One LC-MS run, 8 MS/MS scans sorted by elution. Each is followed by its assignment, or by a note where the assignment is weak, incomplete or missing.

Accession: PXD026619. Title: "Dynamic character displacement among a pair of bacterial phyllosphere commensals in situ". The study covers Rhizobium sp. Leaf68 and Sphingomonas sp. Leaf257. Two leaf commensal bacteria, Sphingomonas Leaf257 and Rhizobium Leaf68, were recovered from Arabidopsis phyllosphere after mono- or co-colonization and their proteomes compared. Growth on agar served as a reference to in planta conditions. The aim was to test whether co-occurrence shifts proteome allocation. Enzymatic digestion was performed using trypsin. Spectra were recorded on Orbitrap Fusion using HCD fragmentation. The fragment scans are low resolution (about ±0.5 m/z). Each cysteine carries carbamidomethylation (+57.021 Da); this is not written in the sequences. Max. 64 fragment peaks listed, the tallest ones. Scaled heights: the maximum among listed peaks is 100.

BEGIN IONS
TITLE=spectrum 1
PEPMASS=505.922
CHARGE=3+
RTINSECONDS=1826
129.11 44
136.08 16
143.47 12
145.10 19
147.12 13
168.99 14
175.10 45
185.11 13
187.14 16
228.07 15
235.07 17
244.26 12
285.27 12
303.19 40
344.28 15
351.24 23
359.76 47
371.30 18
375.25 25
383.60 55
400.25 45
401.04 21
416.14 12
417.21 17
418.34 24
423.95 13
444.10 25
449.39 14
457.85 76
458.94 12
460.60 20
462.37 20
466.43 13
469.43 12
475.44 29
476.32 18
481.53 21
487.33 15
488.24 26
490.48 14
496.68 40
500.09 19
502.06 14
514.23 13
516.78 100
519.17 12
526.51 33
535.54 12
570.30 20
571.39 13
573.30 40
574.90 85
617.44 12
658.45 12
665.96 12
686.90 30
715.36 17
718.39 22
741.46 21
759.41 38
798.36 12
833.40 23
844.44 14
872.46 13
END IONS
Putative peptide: KGPGETLDGGWDKR [98%]
Mods: none
Molecular formula: C65H102N20O22
Theoretical neutral mass: 1514.7478 Da
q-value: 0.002
Stretches of unproven order: K1-G2, G4-T6, G9-W11
Explained peaks:
| m/z | ion |
|---|---|
| 175.10 | y1 |
| 303.19 | y2 |
| 359.76 | y6 2+ |
| 417.21 | y7 2+ |
| 418.34 | y3 |
| 500.09 | p-H2O 3+ |
| 570.30 | b6 |
| 617.44 | y11 2+ |
| 665.96 | y12 2+ |
| 718.39 | y6 |
| 798.36 | b8 |
| 833.40 | y7 |

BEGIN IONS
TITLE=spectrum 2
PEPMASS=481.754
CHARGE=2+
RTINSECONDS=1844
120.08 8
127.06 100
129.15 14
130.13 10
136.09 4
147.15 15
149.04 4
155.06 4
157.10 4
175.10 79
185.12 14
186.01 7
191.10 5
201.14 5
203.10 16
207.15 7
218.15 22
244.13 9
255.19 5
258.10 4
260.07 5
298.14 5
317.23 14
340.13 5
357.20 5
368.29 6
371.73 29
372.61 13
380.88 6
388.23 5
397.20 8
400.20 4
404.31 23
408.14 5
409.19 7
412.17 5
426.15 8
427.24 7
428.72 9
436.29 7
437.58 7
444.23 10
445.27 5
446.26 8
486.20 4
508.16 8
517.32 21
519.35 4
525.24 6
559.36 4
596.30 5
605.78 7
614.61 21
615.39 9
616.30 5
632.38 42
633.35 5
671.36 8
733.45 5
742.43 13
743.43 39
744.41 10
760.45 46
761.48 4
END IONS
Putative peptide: AMQDLSVAK [99%]
Mods: none
Molecular formula: C40H71N11O14S
Theoretical neutral mass: 961.4903 Da
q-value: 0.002
Stretches of unproven order: A1-M2
Explained peaks:
| m/z | ion |
|---|---|
| 129.15 | y1-H2O |
| 147.15 | y1 |
| 175.10 | a2 |
| 185.12 | b2-H2O |
| 201.14 | y2-NH3 |
| 203.10 | b2 |
| 218.15 | y2 |
| 317.23 | y3 |
| 371.73 | y7-H2O 2+ |
| 404.31 | y4 |
| 446.26 | b4 or y8 2+ |
| 517.32 | y5 |
| 559.36 | b5 |
| 632.38 | y6 |
| 633.35 | y6 13C |
| 742.43 | y7-H2O |
| 743.43 | y7-NH3 |
| 744.41 | y7-NH3 13C |
| 760.45 | y7 |
| 761.48 | y7 13C |

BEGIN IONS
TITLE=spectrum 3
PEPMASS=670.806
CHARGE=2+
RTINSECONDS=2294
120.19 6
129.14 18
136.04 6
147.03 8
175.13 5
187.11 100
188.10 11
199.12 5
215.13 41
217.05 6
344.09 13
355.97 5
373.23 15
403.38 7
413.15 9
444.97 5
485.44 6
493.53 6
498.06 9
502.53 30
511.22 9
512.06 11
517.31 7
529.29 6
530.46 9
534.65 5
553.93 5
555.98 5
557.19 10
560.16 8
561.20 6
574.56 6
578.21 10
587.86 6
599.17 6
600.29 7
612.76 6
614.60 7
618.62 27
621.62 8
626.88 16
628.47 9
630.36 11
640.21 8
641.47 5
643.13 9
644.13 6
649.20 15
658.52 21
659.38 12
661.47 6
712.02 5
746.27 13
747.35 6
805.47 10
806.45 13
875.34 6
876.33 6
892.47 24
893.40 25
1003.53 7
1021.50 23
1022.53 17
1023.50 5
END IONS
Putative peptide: no reliable match

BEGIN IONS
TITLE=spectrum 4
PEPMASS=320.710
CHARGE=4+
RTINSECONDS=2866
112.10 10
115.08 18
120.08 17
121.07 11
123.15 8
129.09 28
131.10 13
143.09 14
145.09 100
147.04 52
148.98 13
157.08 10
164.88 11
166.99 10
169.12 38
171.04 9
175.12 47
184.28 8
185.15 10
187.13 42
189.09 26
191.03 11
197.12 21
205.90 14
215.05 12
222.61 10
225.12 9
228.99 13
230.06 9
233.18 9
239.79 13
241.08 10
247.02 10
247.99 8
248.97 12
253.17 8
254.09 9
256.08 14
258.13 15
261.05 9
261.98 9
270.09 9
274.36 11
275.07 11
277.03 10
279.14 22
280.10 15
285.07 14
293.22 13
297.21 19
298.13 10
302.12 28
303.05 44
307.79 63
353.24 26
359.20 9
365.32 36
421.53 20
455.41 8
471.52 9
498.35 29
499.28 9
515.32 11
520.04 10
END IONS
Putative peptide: IKPVLDVAIRR [95%]
Mods: none
Molecular formula: C58H106N18O14
Theoretical neutral mass: 1278.8136 Da
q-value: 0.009
Stretches of unproven order: I1-K2, V4-L5, A8-R10
Explained peaks:
| m/z | ion |
|---|---|
| 175.12 | y1 |
| 307.79 | y5 2+ |
| 365.32 | y6 2+ |
| 471.52 | y8 2+ |
| 515.32 | y4 |
| 520.04 | y9 2+ |

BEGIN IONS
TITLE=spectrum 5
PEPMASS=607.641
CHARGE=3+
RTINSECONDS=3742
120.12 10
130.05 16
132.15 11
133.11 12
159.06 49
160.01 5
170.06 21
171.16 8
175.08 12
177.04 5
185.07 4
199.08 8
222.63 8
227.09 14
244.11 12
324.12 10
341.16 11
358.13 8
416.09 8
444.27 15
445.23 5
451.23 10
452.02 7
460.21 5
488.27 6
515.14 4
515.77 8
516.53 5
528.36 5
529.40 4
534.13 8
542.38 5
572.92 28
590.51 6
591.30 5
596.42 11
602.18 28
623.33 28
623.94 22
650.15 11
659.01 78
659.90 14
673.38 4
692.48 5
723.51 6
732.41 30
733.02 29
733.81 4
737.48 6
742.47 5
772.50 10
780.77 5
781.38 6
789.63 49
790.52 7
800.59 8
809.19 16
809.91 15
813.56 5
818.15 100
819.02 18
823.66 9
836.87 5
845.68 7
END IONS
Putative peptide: WGNFATNEAATVDRIR [99%]
Mods: none
Molecular formula: C79H121N25O25
Theoretical neutral mass: 1819.8965 Da
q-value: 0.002
Stretches of unproven order: A9-D13, R14-I15
Explained peaks:
| m/z | ion |
|---|---|
| 120.12 | imm(F) |
| 159.06 | imm(W) |
| 175.08 | y1 |
| 222.63 | y3 2+ |
| 244.11 | b2 |
| 341.16 | b3-NH3 |
| 358.13 | b3 |
| 416.09 | y11 3+ or y7 2+ |
| 444.27 | y3 |
| 445.23 | y3 13C |
| 451.23 | y8 2+ |
| 515.77 | y9 2+ |
| 542.38 | y4-NH3 |
| 572.92 | y10 2+ |
| 623.33 | y11 2+ |
| 659.01 | y12 2+ |
| 732.41 | y13 2+ |
| 742.47 | y6-NH3 |
| 789.63 | y14 2+ |
| 818.15 | y15 2+ |

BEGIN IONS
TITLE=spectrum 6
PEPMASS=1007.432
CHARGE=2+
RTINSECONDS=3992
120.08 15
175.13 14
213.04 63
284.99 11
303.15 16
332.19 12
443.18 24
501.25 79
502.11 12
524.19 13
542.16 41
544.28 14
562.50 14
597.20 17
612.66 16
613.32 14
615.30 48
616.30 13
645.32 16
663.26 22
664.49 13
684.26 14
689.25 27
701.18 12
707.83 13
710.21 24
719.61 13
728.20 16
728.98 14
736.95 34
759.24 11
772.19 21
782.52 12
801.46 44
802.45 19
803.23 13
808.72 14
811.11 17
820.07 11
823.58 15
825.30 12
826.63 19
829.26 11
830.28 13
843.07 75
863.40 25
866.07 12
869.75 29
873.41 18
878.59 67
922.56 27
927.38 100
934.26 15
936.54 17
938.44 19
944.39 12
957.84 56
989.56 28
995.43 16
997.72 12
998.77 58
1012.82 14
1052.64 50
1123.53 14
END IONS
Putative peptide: not identified

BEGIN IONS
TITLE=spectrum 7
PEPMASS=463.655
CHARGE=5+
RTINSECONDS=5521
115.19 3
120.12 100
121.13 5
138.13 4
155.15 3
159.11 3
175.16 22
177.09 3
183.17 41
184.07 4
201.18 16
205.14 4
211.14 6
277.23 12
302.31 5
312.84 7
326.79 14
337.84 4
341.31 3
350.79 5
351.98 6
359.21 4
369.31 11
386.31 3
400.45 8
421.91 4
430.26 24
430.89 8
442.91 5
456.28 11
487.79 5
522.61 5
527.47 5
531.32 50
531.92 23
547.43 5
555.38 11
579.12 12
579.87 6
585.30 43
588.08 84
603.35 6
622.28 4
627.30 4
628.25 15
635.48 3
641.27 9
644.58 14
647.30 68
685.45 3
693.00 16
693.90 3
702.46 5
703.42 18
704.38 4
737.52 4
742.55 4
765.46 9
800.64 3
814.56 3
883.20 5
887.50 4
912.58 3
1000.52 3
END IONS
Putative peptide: unknown

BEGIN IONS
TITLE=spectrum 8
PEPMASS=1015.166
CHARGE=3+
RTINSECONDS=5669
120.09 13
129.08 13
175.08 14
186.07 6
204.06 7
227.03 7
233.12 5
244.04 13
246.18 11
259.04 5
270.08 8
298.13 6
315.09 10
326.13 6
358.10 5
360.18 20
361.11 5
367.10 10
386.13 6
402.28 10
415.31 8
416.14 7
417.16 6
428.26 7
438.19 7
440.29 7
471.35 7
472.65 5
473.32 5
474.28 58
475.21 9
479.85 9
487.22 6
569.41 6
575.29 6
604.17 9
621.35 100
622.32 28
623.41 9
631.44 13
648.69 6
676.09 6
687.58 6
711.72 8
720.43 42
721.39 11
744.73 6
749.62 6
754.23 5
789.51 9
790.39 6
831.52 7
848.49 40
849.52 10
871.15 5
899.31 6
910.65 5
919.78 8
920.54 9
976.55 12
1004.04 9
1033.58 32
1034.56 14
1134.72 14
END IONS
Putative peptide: GTEEYNLKEIFLSANEATGQQVFNNAR [90%]
Mods: none
Molecular formula: C132H203N37O46
Theoretical neutral mass: 3042.4683 Da
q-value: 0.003
Stretches of unproven order: G1-A17
Explained peaks:
| m/z | ion |
|---|---|
| 120.09 | imm(F) |
| 175.08 | y1 |
| 246.18 | y2 |
| 270.08 | b3-H2O |
| 360.18 | y3 |
| 361.11 | y3 13C |
| 474.28 | y4 |
| 475.21 | y4 13C |
| 621.35 | y5 |
| 622.32 | y5 13C |
| 720.43 | y6 |
| 721.39 | y6 13C |
| 789.51 | b14-H2O 2+ or b7-H2O |
| 831.52 | y7-NH3 |
| 848.49 | y7 |
| 849.52 | y7 13C |
| 919.78 | y24 3+ or b16 2+ |
| 976.55 | y8 |
| 1033.58 | y9 |
| 1134.72 | y10 |